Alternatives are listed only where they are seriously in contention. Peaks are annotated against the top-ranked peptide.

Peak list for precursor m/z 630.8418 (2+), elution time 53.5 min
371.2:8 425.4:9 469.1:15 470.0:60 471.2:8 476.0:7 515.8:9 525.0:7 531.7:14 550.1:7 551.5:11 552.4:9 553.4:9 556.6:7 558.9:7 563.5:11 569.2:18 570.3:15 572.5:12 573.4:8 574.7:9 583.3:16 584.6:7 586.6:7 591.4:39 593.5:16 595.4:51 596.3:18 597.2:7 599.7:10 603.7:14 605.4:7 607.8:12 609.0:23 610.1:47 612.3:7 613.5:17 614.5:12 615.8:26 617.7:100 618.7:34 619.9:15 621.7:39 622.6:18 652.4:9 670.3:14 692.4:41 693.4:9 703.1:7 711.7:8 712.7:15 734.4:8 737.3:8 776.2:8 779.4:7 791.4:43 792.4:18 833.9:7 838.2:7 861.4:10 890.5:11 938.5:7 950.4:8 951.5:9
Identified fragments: 591.4 (y5), 692.4 (y6), 791.4 (y7), 890.5 (y8), 371.2 (b4), 470.0 (b5), 569.2 (b6), 670.3 (b7), 652.4 (b7-H2O), 621.7 (parent-H2O 2+), 471.2 (b5 iso1), 693.4 (y6 iso1), 792.4 (y7 iso1)
Possible peptides: {"LGEAVVTGDFPR": "90%"}
Chemical formula: C56H89N15O18
Calculated monoisotopic mass: 1259.6510 Da
Mass error: +14.3 ppm
Share of listed intensity explained: 30%
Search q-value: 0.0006
Observed mass: 1259.669 Da
Order not shown by the fragments: L1-A4, G8-R12

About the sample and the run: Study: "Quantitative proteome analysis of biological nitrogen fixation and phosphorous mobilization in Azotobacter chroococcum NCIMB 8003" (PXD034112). Sample details: organism: Azotobacter chroococcum; strain: NCIMB 8003; material: cells. Digested with trypsin. Instrument and fragmentation method: Orbitrap Fusion, CID. Fragment tolerance: 0.5 m/z.